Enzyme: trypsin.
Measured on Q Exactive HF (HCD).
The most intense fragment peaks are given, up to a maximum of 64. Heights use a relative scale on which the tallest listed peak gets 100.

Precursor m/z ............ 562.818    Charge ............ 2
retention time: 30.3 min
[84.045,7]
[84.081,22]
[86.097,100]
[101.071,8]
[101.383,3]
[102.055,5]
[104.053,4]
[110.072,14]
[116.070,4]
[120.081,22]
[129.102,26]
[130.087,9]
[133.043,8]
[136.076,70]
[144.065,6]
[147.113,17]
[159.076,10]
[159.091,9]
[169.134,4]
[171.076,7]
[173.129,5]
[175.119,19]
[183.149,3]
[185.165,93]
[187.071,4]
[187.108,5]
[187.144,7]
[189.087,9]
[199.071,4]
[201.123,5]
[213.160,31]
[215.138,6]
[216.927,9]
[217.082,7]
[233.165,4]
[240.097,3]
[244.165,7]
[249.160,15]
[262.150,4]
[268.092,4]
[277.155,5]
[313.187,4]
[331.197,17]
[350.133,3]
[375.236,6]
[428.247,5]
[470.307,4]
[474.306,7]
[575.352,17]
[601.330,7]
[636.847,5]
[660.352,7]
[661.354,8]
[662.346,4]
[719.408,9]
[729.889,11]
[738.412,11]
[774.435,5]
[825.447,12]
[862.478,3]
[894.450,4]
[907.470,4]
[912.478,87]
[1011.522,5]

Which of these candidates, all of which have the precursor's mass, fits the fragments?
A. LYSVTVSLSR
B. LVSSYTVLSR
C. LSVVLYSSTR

Result: B, LVSSYTVLSR.

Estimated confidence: near certain
Annotation: y1 = 175.119 | y2 = 262.150 | y3 = 375.236 | y4 = 474.306 | y5 = 575.352 | y6 = 738.412 | y7 = 825.447 | y8 = 912.478 | b2 = 213.160 | a2 = 185.165 | int(TV-CO) = 173.129 | int(VS) = 187.108 | int(TV) = 201.123 | immonium L/I = 86.097 | immonium Y = 136.076